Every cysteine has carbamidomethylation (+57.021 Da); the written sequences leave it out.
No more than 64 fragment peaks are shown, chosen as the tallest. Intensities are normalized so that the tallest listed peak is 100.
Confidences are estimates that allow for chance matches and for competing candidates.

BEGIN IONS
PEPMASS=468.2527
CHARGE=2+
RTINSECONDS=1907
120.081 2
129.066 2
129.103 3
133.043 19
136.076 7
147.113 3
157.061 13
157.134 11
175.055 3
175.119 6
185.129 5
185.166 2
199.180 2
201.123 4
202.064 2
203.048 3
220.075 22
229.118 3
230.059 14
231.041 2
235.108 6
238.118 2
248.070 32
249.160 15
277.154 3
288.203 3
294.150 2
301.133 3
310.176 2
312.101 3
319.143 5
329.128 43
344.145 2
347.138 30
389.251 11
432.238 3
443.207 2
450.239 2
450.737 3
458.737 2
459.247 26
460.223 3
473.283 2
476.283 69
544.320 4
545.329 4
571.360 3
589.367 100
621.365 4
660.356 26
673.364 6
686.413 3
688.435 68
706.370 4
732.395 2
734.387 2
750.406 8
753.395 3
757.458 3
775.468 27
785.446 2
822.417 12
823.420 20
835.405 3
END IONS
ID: CSVLSTLR [99%]
Modifications: only the fixed ones
Measured neutral mass: 934.491 Da
Explained peaks: y5+ (589.367), y4+ (476.283), y6+ (688.435), b3-H2O+ (329.128), b2+ (248.070), b3+ (347.138), y7+ (775.468), p-H2O++ (459.247), a2+ (220.075), a1+ (133.043), b2-H2O+ (230.059), y3+ (389.251), y1+ (175.119), a3+ (319.143), internal LS (201.123), y2+ (288.203), b4+ (460.223), y7-H2O+ (757.458), y5-H2O+ (571.360)

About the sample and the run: Recorded for this sample: run type: standard. Fragmentation was carried out by HCD. Material: synthetic peptides.